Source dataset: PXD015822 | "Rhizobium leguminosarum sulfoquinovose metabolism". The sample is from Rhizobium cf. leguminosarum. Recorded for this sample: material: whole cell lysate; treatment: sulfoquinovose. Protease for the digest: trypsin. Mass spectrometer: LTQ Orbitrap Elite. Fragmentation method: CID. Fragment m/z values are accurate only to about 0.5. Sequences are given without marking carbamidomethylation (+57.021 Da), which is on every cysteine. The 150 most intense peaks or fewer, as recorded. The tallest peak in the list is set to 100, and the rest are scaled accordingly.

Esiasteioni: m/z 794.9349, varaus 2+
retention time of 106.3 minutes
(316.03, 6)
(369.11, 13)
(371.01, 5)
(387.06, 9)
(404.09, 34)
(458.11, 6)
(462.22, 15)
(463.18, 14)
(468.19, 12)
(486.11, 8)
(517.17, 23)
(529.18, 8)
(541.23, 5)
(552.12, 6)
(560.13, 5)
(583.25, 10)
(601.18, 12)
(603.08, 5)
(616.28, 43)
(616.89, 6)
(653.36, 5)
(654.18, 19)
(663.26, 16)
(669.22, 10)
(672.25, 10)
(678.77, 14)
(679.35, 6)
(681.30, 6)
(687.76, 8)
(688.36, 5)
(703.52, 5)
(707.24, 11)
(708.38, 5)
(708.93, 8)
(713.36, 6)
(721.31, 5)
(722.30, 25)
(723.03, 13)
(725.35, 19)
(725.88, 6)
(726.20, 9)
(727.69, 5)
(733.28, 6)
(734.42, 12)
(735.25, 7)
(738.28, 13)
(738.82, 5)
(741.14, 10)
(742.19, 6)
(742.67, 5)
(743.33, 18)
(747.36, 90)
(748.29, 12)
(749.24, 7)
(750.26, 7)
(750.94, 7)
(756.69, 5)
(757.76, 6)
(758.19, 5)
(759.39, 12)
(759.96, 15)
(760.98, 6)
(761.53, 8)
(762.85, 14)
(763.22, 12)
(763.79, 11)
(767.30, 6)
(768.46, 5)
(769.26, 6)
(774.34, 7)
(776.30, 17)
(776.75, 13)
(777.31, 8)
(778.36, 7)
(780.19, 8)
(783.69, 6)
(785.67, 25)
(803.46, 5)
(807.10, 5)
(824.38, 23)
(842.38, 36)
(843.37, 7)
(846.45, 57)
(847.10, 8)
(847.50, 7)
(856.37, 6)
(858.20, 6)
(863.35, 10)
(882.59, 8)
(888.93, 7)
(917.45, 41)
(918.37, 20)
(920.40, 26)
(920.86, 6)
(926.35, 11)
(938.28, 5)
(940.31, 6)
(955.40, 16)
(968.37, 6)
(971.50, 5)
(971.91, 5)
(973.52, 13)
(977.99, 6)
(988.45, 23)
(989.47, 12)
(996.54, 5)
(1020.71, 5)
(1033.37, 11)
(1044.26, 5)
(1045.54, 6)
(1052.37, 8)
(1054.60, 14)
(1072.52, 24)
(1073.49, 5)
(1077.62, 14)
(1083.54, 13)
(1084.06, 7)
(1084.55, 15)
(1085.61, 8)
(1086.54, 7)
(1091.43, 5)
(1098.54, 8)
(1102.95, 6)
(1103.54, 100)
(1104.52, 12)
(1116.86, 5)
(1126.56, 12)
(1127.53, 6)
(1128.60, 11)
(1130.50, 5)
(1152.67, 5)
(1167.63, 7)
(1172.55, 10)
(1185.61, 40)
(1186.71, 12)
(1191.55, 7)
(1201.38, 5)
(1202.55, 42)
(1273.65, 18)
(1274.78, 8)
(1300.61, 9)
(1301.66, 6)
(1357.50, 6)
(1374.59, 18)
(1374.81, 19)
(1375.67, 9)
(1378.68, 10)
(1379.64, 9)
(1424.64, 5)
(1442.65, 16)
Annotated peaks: 1103.54 is y11; 747.36 is y7; 846.45 is y8; 616.28 is y6; 1202.55 is y12; 917.45 is y9; 1185.61 is b12; 842.38 is b9; 404.09 is y4; 1072.52 is b11; 824.38 is b9-H2O; 517.17 is y5; 988.45 is y10; 918.37 is y9 isotope; 1374.81 is y14; 725.35 is b8-H2O; 743.33 is b8; 1273.65 is y13; 1442.65 is b15; 955.40 is b10-H2O; 1054.60 is b11-H2O; 369.11 is b4-H2O; 973.52 is b10; 748.29 is y7 isotope; 601.18 is b6; 1186.71 is b12 isotope; 468.19 is b5-H2O; 989.47 is y10 isotope; 1104.52 is y11 isotope; 583.25 is b6-H2O; 672.25 is b7; 387.06 is b4 or y4-NH3; 1300.61 is b13; 1375.67 is y14 isotope; 687.76 is y14^2; 1274.78 is y13 isotope; 843.37 is b9 isotope; 1167.63 is b12-H2O; 1301.66 is b13 isotope; 1073.49 is b11 isotope; 971.50 is y10-NH3; 1424.64 is b15-H2O
Candidate: TLTAVDAAVMVIDAAK (confident, 99%)
Matched intensity: 50%; Cleavages seen: 13 of 15; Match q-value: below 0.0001; Observed mass: 1587.855 Da